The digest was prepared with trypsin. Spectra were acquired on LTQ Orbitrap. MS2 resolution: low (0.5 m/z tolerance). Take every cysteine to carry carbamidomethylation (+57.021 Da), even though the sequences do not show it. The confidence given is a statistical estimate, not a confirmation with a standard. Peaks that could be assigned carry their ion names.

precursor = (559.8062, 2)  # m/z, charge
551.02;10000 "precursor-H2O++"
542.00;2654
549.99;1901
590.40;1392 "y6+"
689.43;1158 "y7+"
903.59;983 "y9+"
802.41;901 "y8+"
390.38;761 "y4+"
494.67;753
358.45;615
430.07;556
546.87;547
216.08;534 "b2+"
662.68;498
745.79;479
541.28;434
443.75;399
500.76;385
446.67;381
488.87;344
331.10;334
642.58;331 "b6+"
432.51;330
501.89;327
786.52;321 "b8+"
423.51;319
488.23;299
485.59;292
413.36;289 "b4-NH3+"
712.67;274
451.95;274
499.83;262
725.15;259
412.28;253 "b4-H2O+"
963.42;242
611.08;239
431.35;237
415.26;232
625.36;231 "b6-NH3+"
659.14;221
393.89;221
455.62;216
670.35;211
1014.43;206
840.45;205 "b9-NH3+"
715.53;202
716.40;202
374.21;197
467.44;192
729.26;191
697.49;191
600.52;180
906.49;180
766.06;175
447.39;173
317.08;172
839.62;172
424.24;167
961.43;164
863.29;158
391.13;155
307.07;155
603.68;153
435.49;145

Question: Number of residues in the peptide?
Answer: Number of residues: 11.

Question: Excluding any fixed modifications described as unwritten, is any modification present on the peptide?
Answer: No, there is none to report.

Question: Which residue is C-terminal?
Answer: K, that is, lysine.

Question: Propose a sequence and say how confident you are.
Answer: NTTLVISGADK
Probability: 0.99
Lower-ranked matches: none found

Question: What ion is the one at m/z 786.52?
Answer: m/z 786.52 corresponds to b8+, i.e. the first 8 residues (NTTLVISG), charge 1+.